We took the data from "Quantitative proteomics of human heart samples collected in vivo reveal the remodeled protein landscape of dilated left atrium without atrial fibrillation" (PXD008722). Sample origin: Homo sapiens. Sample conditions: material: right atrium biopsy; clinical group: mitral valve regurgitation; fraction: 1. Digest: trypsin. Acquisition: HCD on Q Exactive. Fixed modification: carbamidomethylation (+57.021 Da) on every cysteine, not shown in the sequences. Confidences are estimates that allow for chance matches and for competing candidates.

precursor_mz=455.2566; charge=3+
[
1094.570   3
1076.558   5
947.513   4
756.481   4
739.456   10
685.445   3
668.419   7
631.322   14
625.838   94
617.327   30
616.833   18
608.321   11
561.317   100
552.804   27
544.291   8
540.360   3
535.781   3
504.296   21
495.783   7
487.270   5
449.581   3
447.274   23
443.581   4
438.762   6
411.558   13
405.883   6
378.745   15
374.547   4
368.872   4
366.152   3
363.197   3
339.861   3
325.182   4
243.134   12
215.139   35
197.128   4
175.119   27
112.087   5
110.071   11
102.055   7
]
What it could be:
1. LENNHAQLLRR | 99%
Modifications: none | Elemental formula: C57H98N22O17 | Theoretical neutral mass: 1362.7480 Da | Precursor mass error: -0.0 ppm | Intensity explained: 83% | Protein: Caveolae-associated protein 2 (CAVIN2, O95810) | Residues: 142-152 | Protein's organism: Homo sapiens
Peak identities: 175.119: y1 | 685.445: y5 | 756.481: y6 | 378.745: y6(2+) | 447.274: y7(2+) | 504.296: y8(2+) | 561.317: y9(2+) | 374.547: y9(3+) | 625.838: y10(2+) | 243.134: b2 | 540.360: y4-NH3 | 668.419: y5-NH3 | 739.456: y6-NH3 | 438.762: y7-NH3(2+) | 495.783: y8-NH3(2+) | 552.804: y9-NH3(2+) | 616.833: y10-H2O(2+) | 617.327: y10-NH3(2+) | 215.139: a2 | 449.581: p-NH3(3+) | 366.152: NNH internal | 102.055: E immonium | 110.071: H immonium | 112.087: R-NH3 immonium